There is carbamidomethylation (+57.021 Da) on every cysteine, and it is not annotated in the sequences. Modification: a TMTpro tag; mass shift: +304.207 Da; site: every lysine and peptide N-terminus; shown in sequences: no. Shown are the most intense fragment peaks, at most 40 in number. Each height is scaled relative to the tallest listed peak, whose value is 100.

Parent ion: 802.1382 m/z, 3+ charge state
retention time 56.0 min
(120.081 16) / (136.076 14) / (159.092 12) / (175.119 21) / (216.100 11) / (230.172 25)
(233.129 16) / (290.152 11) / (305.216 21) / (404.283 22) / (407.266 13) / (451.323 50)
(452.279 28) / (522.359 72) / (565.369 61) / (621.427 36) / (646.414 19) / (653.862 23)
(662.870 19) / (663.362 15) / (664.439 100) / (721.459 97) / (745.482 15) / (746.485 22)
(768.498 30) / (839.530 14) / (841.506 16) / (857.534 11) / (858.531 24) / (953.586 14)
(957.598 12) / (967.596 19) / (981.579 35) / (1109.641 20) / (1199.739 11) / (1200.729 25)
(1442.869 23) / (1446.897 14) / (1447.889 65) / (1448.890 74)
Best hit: FLVGPYQNTIGAAFVAK (0.99)
Modifications: only the fixed ones
Theoretical neutral mass: 2403.3811 Da
Error: +4.8 ppm
Explained intensity: 54%
Bonds covered: 11 of 16
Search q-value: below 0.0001
From protein: Ras-related protein Rab-24 (Rab24, P35290)
Protein positions: 32-48
Protein's organism: Mus musculus
Measured neutral mass: 2403.393 Da
Fragment annotation:
(120.081 16) immonium F / (136.076 14) immonium Y / (159.092 12) ? / (175.119 21) ? / (216.100 11) NT internal / (230.172 25) ?
(233.129 16) ? / (290.152 11) AAF internal / (305.216 21) intact tag / (404.283 22) ? / (407.266 13) ? / (451.323 50) y1
(452.279 28) ? / (522.359 72) y2 / (565.369 61) b2 / (621.427 36) y3 / (646.414 19) ? / (653.862 23) ?
(662.870 19) ? / (663.362 15) ? / (664.439 100) b3 / (721.459 97) b4 / (745.482 15) ? / (746.485 22) ?
(768.498 30) y4 / (839.530 14) y5 / (841.506 16) ? / (857.534 11) ? / (858.531 24) ? / (953.586 14) a6
(957.598 12) ? / (967.596 19) y7 / (981.579 35) b6 / (1109.641 20) b7 / (1199.739 11) ? / (1200.729 25) ?
(1442.869 23) ? / (1446.897 14) ? / (1447.889 65) ? / (1448.890 74) ?

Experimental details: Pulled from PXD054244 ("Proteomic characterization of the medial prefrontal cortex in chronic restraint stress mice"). Sampled organism(s): Mus musculus. Experimental condition: material: medial prefrontal cortex. Protease for the digest: trypsin. What were the spectra measured on? Orbitrap Fusion Lumos.